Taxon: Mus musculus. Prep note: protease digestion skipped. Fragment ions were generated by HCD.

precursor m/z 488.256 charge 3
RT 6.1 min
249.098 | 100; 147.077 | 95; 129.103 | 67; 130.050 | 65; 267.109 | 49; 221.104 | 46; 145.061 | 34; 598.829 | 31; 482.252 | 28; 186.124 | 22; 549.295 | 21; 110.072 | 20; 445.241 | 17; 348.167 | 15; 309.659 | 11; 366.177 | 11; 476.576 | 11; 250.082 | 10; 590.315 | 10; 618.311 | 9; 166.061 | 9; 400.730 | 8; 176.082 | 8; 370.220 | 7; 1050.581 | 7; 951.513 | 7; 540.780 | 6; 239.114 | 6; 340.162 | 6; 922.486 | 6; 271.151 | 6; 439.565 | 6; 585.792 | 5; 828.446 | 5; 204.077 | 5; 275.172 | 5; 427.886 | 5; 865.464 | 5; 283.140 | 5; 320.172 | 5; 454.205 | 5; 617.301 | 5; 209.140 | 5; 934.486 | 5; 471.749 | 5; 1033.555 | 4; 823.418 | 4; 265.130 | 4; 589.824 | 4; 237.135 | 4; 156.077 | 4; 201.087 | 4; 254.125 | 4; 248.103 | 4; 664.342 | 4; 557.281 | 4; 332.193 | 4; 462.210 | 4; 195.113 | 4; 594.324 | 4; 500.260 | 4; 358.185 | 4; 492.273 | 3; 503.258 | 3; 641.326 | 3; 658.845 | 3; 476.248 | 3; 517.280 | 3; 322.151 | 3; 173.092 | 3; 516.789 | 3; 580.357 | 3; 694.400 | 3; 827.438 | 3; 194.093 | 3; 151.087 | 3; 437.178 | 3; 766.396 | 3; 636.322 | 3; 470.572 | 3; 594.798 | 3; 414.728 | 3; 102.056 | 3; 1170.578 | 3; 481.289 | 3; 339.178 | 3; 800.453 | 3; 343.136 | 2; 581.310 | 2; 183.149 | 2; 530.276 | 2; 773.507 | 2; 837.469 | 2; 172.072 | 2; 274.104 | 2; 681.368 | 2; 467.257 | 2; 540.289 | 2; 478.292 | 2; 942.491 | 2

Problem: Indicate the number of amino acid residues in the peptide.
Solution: The peptide has 13 residues.

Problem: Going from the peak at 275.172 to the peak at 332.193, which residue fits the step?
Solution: Measured gap 57.021 versus residue mass 57.021: a match to glycine (G).

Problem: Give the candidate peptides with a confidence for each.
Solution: EHVNRPINGNGKQ
Match confidence: very strong, 99%
Not ruled out: none in contention

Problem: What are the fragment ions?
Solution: 102.056 (a1) | 110.072 (immonium H) | 130.050 (y1-NH3) | 147.077 (y1) | 172.072 (internal-NG) | 186.124 (internal-GK) | 209.140 (internal-HV-CO) | 237.135 (internal-HV) | 239.114 (a2) | 249.098 (b2-H2O) | 267.109 (b2) | 271.151 (internal-NR) | 275.172 (y2) | 309.659 (b5-H2O(2+)) | 332.193 (y3) | 343.136 (internal-NGNG) | 348.167 (b3-H2O) | 358.185 (b6-H2O(2+)) | 366.177 (b3) | 370.220 (internal-VNR) | 414.728 (b7-H2O(2+)) | 445.241 (y12(3+)) | 462.210 (b4-H2O) | 471.749 (b8-H2O(2+)) | 481.289 (internal-NRPI) | 482.252 (precursor-H2O(3+)) | 492.273 (y9(2+)) | 500.260 (b9-H2O(2+)) | 503.258 (y5) | 540.780 (y10-NH3(2+)) | 549.295 (y10(2+)) | 557.281 (b10-H2O(2+)) | 585.792 (b11-H2O(2+)) | 590.315 (y11-NH3(2+)) | 594.798 (b11(2+)) | 598.829 (y11(2+)) | 617.301 (y6) | 618.311 (b5-H2O) | 636.322 (b5) | 658.845 (b12(2+)) | 827.438 (y8) | 828.446 (b7-H2O) | 942.491 (b8-H2O) | 1170.578 (b11-H2O)